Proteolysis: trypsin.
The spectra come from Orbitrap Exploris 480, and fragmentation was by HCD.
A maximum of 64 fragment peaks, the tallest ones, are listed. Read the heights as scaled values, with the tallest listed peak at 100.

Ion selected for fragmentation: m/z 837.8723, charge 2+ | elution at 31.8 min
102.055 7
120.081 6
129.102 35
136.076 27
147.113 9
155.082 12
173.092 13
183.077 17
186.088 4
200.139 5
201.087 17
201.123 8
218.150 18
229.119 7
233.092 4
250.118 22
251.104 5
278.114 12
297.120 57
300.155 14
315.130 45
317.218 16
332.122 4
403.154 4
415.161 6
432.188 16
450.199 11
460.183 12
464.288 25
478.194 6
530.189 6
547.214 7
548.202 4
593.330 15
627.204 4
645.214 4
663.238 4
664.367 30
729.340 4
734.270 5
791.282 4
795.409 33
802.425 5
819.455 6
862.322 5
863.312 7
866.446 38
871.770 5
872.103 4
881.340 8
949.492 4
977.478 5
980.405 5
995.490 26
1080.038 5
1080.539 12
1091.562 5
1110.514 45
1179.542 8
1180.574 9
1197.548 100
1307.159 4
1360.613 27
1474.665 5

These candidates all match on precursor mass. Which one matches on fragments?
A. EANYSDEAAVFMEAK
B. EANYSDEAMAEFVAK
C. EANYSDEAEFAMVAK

The peptide is EANYSDEAMAEFVAK (B). b and y ions matched to peaks: 12 for A, 16 for B and 13 for C.

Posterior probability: 99%
Explained peaks: y11 = 1197.55; b3-H2O = 297.12; y10 = 1110.51; b3 = 315.13; y8 = 866.45; y1-H2O = 129.10; y7 = 795.41; y6 = 664.37; imm Y = 136.08; y12 = 1360.61; y9 = 995.49; y4 = 464.29; int NY-CO = 250.12; y2 = 218.15; b2-H2O = 183.08; b2 = 201.09; y3 = 317.22; y5 = 593.33; a2 = 173.09; int NY = 278.11; b4-H2O = 460.18; a4 = 450.20; y1 = 147.11; y2-NH3 = 201.12; y11-H2O = 1179.54; a1 = 102.06; b5-H2O = 547.21; b8-NH3 = 863.31; b4 = 478.19; imm F = 120.08; y13 = 1474.67; y9-H2O = 977.48; int YS = 251.10; b8-H2O = 862.32; y2-H2O = 200.14; int YS-H2O = 233.09; b7-H2O = 791.28; int AN = 186.09; b5-NH3 = 548.20